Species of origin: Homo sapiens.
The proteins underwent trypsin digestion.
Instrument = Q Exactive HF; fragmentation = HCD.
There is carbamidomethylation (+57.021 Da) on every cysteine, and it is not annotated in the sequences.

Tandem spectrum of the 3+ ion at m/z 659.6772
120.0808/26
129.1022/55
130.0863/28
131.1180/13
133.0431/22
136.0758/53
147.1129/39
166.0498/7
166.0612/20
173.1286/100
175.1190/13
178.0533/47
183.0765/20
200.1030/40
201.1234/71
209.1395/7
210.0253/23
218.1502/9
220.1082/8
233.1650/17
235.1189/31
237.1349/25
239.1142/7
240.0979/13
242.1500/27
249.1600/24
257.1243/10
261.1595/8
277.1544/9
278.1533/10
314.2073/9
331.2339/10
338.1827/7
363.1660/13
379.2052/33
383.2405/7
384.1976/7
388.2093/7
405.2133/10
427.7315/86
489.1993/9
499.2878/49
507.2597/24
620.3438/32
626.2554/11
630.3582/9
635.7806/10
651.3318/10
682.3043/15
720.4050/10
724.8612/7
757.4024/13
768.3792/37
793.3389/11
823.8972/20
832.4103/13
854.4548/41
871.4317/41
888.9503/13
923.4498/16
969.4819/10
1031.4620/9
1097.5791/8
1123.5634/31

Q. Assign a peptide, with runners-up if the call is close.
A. {"SLLQSTSYKDPHLTQMK": 0.99}

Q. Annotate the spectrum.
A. a2 = 173.1286 | y7(2+) = 427.7315 | b2 = 201.1234 | y1-H2O = 129.1022 | Imm-Y = 136.0758 | y7 = 854.4548 | y1 = 147.1129 | y13(2+) = 768.3792 | y6(2+) = 379.2052 | y5 = 620.3438 | b10 = 1123.5634 | int(PH) = 235.1189 | y1-NH3 = 130.0863 | int(LQ) = 242.1500 | y4 = 507.2597 | y14-NH3(2+) = 823.8972 | y14(2+) = 832.4103 | y15(2+) = 888.9503 | y6 = 757.4024 | y2 = 278.1533 | y8 = 969.4819 | b3 = 314.2073 | y9 = 1097.5791 | y12(2+) = 724.8612